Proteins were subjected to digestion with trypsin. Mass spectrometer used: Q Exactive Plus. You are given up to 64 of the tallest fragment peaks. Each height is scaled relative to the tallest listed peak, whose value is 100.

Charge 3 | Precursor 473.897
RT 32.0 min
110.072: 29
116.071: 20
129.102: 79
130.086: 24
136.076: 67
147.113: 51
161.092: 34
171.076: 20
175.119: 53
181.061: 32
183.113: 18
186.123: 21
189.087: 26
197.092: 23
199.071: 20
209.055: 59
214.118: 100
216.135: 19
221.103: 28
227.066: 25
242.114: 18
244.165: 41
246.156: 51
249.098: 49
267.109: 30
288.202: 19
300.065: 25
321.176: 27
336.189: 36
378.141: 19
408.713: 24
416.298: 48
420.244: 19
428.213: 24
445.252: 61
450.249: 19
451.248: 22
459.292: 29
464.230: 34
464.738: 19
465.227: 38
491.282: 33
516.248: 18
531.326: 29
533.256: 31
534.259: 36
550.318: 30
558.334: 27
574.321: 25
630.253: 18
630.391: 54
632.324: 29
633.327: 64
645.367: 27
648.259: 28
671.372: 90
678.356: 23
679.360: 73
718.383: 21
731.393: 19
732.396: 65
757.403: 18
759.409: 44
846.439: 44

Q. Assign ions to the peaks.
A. 147.11 is y1 | 244.17 is y2 | 459.29 is y4 | 574.32 is y5 | 671.37 is y6 | 336.19 is y6++ | 648.26 is b6 | 129.10 is y1-H2O | 130.09 is y1-NH3 | 227.07 is b2-NH3 | 630.25 is b6-H2O | 136.08 is immonium Y

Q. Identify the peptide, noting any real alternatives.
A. QDPGSYTPDSKPK - firm

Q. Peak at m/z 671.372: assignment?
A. The ion at m/z 671.372 is y6, corresponding to the last 6 residues (PDSKPK), charge 1+.